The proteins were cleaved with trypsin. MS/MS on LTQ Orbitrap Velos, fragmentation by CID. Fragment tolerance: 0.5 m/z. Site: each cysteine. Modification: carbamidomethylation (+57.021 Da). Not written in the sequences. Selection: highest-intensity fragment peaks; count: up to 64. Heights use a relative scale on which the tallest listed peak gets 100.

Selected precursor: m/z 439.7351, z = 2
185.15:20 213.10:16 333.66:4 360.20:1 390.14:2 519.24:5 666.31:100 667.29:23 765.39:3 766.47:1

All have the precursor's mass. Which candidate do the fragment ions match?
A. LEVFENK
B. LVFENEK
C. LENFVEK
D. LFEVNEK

B, i.e. LVFENEK. How many b and y ions match? 2 for A, 7 for B, 1 for C and 2 for D.

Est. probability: 99%
What each peak is:
y5 666.31
y5+i 667.29
a2 185.15
b2 213.10
y4 519.24
y5(2+) 333.66
y6 765.39
y3 390.14
b3 360.20
y6+i 766.47